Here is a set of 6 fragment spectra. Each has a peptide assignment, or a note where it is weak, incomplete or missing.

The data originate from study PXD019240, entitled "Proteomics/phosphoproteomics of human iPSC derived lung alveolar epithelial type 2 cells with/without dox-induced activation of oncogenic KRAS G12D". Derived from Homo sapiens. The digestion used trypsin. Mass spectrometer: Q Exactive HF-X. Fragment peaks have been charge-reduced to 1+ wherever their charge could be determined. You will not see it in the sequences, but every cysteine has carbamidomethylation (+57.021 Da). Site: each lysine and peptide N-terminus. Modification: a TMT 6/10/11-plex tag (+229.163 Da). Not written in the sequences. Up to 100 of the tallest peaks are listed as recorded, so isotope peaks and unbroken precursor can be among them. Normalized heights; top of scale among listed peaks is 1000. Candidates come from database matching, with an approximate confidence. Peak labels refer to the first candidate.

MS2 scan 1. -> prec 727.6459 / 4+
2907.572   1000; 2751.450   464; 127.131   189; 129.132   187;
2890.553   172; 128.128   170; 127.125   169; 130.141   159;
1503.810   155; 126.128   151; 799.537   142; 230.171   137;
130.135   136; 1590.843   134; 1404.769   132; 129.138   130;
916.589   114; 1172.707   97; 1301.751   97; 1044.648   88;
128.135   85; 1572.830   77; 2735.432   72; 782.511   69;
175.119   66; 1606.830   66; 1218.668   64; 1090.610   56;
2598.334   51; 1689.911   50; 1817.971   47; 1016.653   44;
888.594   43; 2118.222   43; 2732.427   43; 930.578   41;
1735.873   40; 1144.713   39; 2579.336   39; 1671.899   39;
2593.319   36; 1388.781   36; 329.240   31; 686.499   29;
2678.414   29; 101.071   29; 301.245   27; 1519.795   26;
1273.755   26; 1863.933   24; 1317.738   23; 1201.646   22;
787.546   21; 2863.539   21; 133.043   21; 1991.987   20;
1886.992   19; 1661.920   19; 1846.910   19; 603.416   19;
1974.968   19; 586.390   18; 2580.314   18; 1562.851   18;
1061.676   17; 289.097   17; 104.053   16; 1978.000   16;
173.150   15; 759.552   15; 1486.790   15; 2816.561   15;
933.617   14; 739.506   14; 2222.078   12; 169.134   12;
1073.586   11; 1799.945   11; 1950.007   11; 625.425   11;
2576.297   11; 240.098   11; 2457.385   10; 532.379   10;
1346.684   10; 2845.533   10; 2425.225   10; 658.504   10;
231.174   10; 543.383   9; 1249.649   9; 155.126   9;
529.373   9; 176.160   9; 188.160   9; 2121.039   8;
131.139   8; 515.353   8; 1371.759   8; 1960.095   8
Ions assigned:
* 2907.572 = prec
* 127.131 = tag reporter
* 129.132 = tag reporter
* 128.128 = tag reporter
* 127.125 = tag reporter
* 130.141 = tag reporter
* 1503.810 = b9
* 126.128 = tag reporter
* 799.537 = y5
* 230.171 = tag ion
* 130.135 = tag reporter
* 1590.843 = b10
* 1404.769 = y10
* 129.138 = tag reporter
* 916.589 = b4
* 1172.707 = b6
* 1301.751 = b7
* 1044.648 = b5
* 128.135 = tag reporter
* 1572.830 = b10-H2O
* 782.511 = y5-NH3
* 175.119 = y1
* 1606.830 = y12
* 1218.668 = y8
* 1090.610 = y7
* 1689.911 = b11
* 1817.971 = b12
* 1016.653 = a5
* 888.594 = a4
* 930.578 = y6
* 1735.873 = y13
* 1144.713 = a6
* 2579.336 = y18
* 1671.899 = b11-H2O
* 1388.781 = b8
* 329.240 = b1
* 686.499 = b2
* 101.071 = immonium Q
* 301.245 = a1
* 1519.795 = y11
* 1273.755 = a7
* 1863.933 = y14
* 1317.738 = y9
* 1201.646 = y8-NH3
* 787.546 = b3
* 133.043 = immonium C(cam)
* 1991.987 = y15
* 1661.920 = a11
* 1846.910 = y14-NH3
* 603.416 = y3
* 1974.968 = y15-NH3
* 586.390 = y3-NH3
* 1562.851 = a10
* 289.097 = internal QC
* 104.053 = immonium M
* 1978.000 = b13
* 759.552 = a3
* 1486.790 = b9-NH3
* 2222.078 = y17
* 1073.586 = y7-NH3
* 1799.945 = b12-H2O
* 1950.007 = a13
* 625.425 = internal PVAK
* 532.379 = y2
* 658.504 = a2
* 231.174 = tag ion isotope
* 2121.039 = y16
* 131.139 = tag reporter
* 515.353 = y2-NH3
* 1371.759 = b8-NH3
Matches:
- VKTEQQESDSVQCMPVAKR: 99%
Modified residues: only the fixed ones
Cleavages seen: 17 of 18
Protein: Nucleus accumbens-associated protein 1 (NACC1, Q96RE7)

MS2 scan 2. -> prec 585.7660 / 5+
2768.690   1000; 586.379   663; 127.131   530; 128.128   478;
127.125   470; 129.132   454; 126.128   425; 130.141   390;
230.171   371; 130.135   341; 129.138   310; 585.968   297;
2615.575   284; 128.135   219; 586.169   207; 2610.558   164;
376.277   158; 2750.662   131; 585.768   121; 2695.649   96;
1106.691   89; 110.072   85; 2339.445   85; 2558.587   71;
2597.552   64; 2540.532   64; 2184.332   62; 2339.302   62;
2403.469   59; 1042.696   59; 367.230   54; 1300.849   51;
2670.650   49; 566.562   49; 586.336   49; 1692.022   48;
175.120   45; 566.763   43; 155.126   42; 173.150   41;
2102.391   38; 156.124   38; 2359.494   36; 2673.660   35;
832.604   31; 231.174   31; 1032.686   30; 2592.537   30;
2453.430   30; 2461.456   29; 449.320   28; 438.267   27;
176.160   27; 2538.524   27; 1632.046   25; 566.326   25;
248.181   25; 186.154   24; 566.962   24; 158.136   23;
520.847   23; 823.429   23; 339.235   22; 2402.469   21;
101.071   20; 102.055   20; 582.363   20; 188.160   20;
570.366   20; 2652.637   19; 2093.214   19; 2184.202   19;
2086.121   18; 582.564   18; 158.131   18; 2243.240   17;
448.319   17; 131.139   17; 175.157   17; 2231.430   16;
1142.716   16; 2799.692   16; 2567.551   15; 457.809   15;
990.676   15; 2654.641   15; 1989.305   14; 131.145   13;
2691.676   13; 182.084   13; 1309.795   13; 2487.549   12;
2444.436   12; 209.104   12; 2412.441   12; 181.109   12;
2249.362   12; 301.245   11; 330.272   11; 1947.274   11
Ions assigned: no assignments
Matches: no peptide assigned

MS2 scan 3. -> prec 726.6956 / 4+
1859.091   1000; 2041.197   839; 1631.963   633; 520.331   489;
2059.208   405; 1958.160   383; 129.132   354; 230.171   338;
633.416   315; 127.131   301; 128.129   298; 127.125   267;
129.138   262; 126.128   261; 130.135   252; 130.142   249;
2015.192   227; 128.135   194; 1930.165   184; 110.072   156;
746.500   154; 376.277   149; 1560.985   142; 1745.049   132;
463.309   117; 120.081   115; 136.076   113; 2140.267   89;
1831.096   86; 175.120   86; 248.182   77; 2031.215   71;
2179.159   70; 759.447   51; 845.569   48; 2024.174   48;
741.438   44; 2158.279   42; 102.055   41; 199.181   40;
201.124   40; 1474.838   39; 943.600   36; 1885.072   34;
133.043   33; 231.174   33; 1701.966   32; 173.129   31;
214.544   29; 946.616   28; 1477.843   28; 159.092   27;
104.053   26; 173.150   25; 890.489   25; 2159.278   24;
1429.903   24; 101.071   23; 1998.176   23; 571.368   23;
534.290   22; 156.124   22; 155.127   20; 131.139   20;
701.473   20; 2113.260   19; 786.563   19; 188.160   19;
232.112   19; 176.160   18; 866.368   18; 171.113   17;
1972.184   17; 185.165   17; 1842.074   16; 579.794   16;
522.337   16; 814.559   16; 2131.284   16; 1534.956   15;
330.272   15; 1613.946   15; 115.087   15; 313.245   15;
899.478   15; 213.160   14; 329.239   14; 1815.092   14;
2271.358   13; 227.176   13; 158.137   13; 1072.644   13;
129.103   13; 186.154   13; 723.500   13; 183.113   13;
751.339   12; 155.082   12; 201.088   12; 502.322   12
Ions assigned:
* 1859.091 = b10
* 2041.197 = b12-H2O
* 1631.963 = b8
* 520.331 = y3
* 2059.208 = b12
* 1958.160 = b11
* 129.132 = tag reporter
* 230.171 = tag ion
* 633.416 = y4
* 127.131 = tag reporter
* 128.129 = tag reporter
* 127.125 = tag reporter
* 129.138 = tag reporter
* 126.128 = tag reporter
* 130.135 = tag reporter
* 130.142 = tag reporter
* 128.135 = tag reporter
* 1930.165 = a11
* 746.500 = y5
* 376.277 = y1
* 1745.049 = b9
* 463.309 = y2
* 2140.267 = b13-H2O
* 1831.096 = a10
* 2031.215 = a12
* 845.569 = y6
* 2158.279 = b13
* 102.055 = immonium E
* 199.181 = internal LI-CO
* 201.124 = internal VT
* 943.600 = b4
* 231.174 = tag ion isotope
* 173.129 = internal VT-CO
* 946.616 = y7
* 2159.278 = b13 isotope
* 1429.903 = b6
* 571.368 = y9-H2O++
* 131.139 = tag reporter
* 701.473 = b2
* 786.563 = a3
* 171.113 = internal IG
* 185.165 = internal VL-CO
* 1842.074 = b10-NH3
* 814.559 = b3
* 1613.946 = b8-H2O
* 213.160 = internal VL
* 1815.092 = y13-NH3
* 2271.358 = b14
* 227.176 = internal LI
* 1072.644 = b5
* 183.113 = internal VT-H2O
* 502.322 = y3-H2O
Matches:
- KNLEEKSDINVTVLIGSK: 99%
Modified residues: only the fixed ones
Cleavages seen: 15 of 17
Protein: RAD50-interacting protein 1 (RINT1, Q6NUQ1)

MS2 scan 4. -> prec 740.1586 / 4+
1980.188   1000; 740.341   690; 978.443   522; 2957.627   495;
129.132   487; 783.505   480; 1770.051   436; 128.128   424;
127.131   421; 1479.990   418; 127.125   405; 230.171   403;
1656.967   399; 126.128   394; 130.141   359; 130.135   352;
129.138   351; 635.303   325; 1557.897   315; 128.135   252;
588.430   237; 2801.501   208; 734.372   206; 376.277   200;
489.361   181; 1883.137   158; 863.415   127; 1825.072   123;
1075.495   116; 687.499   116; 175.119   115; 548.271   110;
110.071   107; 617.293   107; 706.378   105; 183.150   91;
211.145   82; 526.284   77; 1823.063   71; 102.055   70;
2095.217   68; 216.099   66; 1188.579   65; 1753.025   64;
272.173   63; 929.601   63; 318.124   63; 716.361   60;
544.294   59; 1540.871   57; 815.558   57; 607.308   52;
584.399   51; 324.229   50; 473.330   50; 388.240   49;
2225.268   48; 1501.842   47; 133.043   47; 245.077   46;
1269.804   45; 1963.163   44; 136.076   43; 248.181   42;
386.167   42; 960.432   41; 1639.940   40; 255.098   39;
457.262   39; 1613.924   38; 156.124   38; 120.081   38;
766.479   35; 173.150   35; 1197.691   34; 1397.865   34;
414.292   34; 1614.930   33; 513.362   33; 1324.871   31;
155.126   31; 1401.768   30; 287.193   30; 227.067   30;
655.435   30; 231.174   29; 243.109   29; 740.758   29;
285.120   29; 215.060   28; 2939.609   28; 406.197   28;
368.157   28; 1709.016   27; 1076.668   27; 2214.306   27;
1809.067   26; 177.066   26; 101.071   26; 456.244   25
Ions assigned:
* 1980.188 = y13
* 978.443 = b7
* 2957.627 = prec
* 129.132 = tag reporter
* 783.505 = y5
* 1770.051 = y11
* 128.128 = tag reporter
* 127.131 = tag reporter
* 127.125 = tag reporter
* 230.171 = tag ion
* 1656.967 = y10
* 126.128 = tag reporter
* 130.141 = tag reporter
* 130.135 = tag reporter
* 129.138 = tag reporter
* 635.303 = b4
* 1557.897 = y9
* 128.135 = tag reporter
* 734.372 = b5
* 1883.137 = y12
* 863.415 = b6
* 1075.495 = b8
* 175.119 = y1
* 548.271 = b3
* 617.293 = b4-H2O
* 706.378 = a5
* 183.150 = internal PL-CO
* 211.145 = internal PL
* 102.055 = immonium E
* 2095.217 = y14
* 1188.579 = b9
* 1753.025 = y11-NH3
* 272.173 = y2
* 716.361 = b5-H2O
* 1540.871 = y9-NH3
* 607.308 = a4
* 324.229 = internal PLL
* 388.240 = b2
* 133.043 = immonium C(cam)
* 245.077 = internal ED
* 1269.804 = y7
* 1963.163 = y13-NH3
* 960.432 = b7-H2O
* 1639.940 = y10-NH3
* 766.479 = y5-NH3
* 1397.865 = y8
* 287.193 = b1
* 227.067 = internal ED-H2O
* 231.174 = tag ion isotope
* 101.071 = immonium Q
Matches:
- GTCSVEDPLLVCQKEPGKPR: 99%
Modified residues: only the fixed ones
Cleavages seen: 16 of 19
Protein: Zinc finger CCCH domain-containing protein 3 (ZC3H3, Q8IXZ2)

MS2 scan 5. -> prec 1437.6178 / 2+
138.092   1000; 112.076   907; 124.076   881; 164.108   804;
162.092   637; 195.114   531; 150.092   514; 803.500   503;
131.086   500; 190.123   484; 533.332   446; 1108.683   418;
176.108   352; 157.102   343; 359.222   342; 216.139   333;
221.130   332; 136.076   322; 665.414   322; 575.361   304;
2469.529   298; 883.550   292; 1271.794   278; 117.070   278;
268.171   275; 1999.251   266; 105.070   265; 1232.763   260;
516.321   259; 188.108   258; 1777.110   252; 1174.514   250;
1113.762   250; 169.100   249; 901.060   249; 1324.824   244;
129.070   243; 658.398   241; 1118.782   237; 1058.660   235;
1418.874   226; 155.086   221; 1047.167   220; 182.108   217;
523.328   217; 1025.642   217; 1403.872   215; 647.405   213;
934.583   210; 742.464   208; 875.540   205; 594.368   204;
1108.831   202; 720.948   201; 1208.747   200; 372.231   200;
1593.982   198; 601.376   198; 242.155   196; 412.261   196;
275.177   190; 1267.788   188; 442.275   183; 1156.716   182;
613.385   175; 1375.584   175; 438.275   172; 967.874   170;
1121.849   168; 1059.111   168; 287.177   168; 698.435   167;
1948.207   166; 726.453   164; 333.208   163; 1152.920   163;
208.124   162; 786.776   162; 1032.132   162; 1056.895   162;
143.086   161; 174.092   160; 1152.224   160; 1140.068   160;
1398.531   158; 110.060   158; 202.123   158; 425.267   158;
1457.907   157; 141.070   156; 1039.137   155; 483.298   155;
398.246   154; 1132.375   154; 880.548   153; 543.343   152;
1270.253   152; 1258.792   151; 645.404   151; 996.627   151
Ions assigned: no assignments
Matches: unidentified

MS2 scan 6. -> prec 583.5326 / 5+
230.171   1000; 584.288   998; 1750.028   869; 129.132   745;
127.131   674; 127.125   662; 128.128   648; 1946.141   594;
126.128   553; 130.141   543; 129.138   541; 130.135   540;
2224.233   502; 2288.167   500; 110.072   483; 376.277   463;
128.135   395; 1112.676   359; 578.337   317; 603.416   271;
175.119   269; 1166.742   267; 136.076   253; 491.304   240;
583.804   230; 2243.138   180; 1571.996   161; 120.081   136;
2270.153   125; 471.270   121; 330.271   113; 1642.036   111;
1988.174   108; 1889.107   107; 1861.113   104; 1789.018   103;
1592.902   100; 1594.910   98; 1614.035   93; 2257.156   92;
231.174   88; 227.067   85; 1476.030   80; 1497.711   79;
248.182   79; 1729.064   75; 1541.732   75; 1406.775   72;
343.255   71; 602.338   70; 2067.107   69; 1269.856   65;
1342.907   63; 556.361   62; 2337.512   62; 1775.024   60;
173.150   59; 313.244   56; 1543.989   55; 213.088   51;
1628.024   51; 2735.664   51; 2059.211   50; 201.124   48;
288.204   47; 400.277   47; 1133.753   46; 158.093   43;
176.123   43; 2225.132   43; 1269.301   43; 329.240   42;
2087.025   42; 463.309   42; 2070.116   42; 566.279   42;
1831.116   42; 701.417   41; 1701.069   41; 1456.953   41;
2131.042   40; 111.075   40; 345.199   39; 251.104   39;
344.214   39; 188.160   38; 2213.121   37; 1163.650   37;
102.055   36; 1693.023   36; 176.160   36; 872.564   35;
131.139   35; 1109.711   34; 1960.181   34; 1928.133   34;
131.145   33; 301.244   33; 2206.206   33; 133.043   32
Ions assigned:
* 230.171 = tag ion
* 129.132 = tag reporter
* 127.131 = tag reporter
* 127.125 = tag reporter
* 128.128 = tag reporter
* 126.128 = tag reporter
* 130.141 = tag reporter
* 129.138 = tag reporter
* 130.135 = tag reporter
* 376.277 = y1
* 128.135 = tag reporter
* 578.337 = y3
* 136.076 = immonium Y
* 491.304 = y2
* 1642.036 = b9
* 1614.035 = a9
* 231.174 = tag ion isotope
* 1729.064 = b10
* 1342.907 = b6
* 1701.069 = a10
* 1456.953 = b7
* 345.199 = b1
* 872.564 = b4
* 131.139 = tag reporter
* 131.145 = tag reporter
* 2206.206 = b14-NH3
Matches:
- DGKLIKNNASTDYDLSDK: 99%
Modified residues: only the fixed ones
Cleavages seen: 9 of 17
Protein: Large ribosomal subunit protein uL3 (RPL3, P39023)